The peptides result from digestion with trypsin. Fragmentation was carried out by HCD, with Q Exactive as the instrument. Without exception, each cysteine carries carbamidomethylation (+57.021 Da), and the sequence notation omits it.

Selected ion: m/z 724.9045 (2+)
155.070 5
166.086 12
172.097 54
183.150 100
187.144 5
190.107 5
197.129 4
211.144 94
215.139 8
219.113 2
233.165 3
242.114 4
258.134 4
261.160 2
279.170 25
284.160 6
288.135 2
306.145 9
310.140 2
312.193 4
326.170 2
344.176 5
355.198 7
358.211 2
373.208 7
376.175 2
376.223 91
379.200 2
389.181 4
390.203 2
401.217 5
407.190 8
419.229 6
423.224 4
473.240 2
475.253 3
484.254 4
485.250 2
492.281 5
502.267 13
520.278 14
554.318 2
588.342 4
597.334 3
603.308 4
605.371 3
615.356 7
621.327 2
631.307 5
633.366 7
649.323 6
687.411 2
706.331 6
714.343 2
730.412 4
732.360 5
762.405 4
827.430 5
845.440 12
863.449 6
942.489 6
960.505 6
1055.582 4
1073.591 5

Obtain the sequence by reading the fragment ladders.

Charge 2+ and m/z 724.9045 put the neutral mass of the precursor at 1447.794 Da.

y series | from C-terminus | start H2O + H+ (19.018):
y1 166.086: +147.068 = F
y2 279.170: +113.084 = L/I
y3 376.223: +97.053 = P
y(n) 687.411: +311.188 = a gap, left open
Between the last y ion and the whole peptide (MH+): 761.39 = a gap, left open

The b-ion series, read from the N-terminus, with a start of 1.007 (one proton):
b2 215.139: +214.132 = a gap that fits L/I + T (order open)
b4 373.208: +158.069 = a gap that fits A + S, or G + T (order open)
b5 520.278: +147.070 = F
b6 633.366: +113.088 = L/I
b7 762.405: +129.039 = E
b8 863.449: +101.044 = T
b9 960.505: +97.056 = P
b10 1073.591: +113.086 = L/I
End of the b ladder to MH+ - H2O: 357.20 = a gap, left open

That gives {214.132}{158.069}FLETPLPLF; these steps do not settle the rest. Leu and Ile weigh the same, so both are written L.

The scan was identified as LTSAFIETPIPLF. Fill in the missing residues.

- LT: calculated 214.132, observed 214.132
- SA: calculated 158.069, observed 158.069
The peptide's calculated mass is 1447.796 Da.

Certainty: secure, 99%
What each peak is:
166.086 → y1
187.144 → a2
197.129 → b2-H2O
215.139 → b2
261.160 → y2-H2O
279.170 → y2
284.160 → b3-H2O
288.135 → internal SAF-H2O
306.145 → internal SAF
312.193 → internal TPI
355.198 → b4-H2O
358.211 → y3-H2O
373.208 → b4
376.223 → y3
390.203 → internal FIE
407.190 → internal TSAF
419.229 → internal SAFI
492.281 → a5
502.267 → b5-H2O
520.278 → b5
615.356 → b6-H2O
633.366 → b6
687.411 → y6
762.405 → b7
845.440 → b8-H2O
863.449 → b8
942.489 → b9-H2O
960.505 → b9
1055.582 → b10-H2O
1073.591 → b10